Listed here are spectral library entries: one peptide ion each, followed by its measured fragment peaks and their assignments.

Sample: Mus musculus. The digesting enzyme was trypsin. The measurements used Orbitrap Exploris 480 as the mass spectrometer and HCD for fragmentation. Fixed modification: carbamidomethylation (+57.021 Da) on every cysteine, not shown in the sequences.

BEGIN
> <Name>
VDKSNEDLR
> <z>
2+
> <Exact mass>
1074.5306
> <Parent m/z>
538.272
| m/z | INTENSITY % | Ion |
| ---: | ---: | ---: |
| 110.0711 | 10 |  |
| 112.0870 | 3 | imm R-NH3 |
| 115.0869 | 2 |  |
| 129.1021 | 85 |  |
| 130.0502 | 2 |  |
| 130.0863 | 3 |  |
| 136.0756 | 11 |  |
| 147.1128 | 7 |  |
| 155.0810 | 5 |  |
| 158.0919 | 4 | y1-NH3 |
| 169.0972 | 5 |  |
| 171.1131 | 2 |  |
| 173.0924 | 7 |  |
| 173.1291 | 2 |  |
| 175.1189 | 24 | y1 |
| 181.0611 | 2 |  |
| 181.0973 | 4 |  |
| 183.0766 | 6 |  |
| 187.1074 | 9 | a2 |
| 198.1233 | 4 |  |
| 199.0719 | 2 |  |
| 200.1398 | 2 |  |
| 201.0870 | 8 |  |
| 202.0842 | 2 | internal SN |
| 209.0912 | 6 |  |
| 215.1028 | 6 | b2 |
| 217.0823 | 3 | internal ED-CO |
| 226.1184 | 21 |  |
| 227.7899 | 3 |  |
| 235.1072 | 4 |  |
| 240.1341 | 3 |  |
| 244.1287 | 18 | internal DK |
| 245.0776 | 3 | internal ED |
| 258.1435 | 6 |  |
| 262.1496 | 3 |  |
| 263.1024 | 3 |  |
| 271.1754 | 4 | y2-NH3 |
| 272.1245 | 2 |  |
| 272.1721 | 3 |  |
| 276.1577 | 4 |  |
| 288.2028 | 88 | y2 |
| 304.1612 | 2 |  |
| 312.1196 | 6 |  |
| 325.1872 | 2 | b3-H2O |
| 329.1920 | 2 |  |
| 337.1506 | 2 |  |
| 343.1971 | 2 | b3 |
| 383.1538 | 5 |  |
| 394.2076 | 2 |  |
| 401.2166 | 8 |  |
| 403.2295 | 6 | y3 |
| 405.2080 | 3 |  |
| 412.2207 | 2 | b4-H2O |
| 422.7119 | 6 | y7-NH3^2+ |
| 423.2196 | 3 |  |
| 430.2292 | 3 | b4 |
| 431.2250 | 30 | y7^2+ |
| 446.1519 | 3 | internal SNED |
| 474.2488 | 3 |  |
| 476.2480 | 8 |  |
| 479.7311 | 4 | y8-H2O^2+ |
| 480.2279 | 5 | y8-NH3^2+ |
| 480.7209 | 2 |  |
| 488.7396 | 20 | y8^2+ |
| 505.2375 | 2 |  |
| 511.2282 | 3 |  |
| 520.2574 | 3 |  |
| 521.2308 | 3 |  |
| 529.2592 | 5 |  |
| 530.2531 | 2 |  |
| 532.2734 | 6 | y4 |
| 556.2347 | 2 |  |
| 557.2255 | 2 |  |
| 574.2448 | 7 |  |
| 587.2763 | 3 |  |
| 599.2892 | 2 |  |
| 604.3023 | 9 |  |
| 627.2866 | 2 |  |
| 629.2898 | 3 | y5-NH3 |
| 631.2682 | 3 |  |
| 646.3148 | 27 | y5 |
| 675.3404 | 12 |  |
| 689.2717 | 4 |  |
| 715.3361 | 6 | y6-H2O |
| 716.3297 | 6 |  |
| 733.3463 | 100 | y6 |
| 741.3243 | 3 |  |
| 743.3270 | 3 |  |
| 746.3779 | 10 |  |
| 747.3716 | 5 |  |
| 765.3945 | 2 |  |
| 770.3374 | 2 | b7-H2O |
| 788.3392 | 6 | b7 |
| 831.3434 | 2 |  |
| 844.4199 | 2 | y7-NH3 |
| 861.4407 | 24 | y7 |
| 875.4208 | 5 |  |
| 876.4104 | 8 |  |
| 959.4433 | 4 | y8-NH3 |
| 976.4713 | 17 | y8 |
END
Certainty: 99%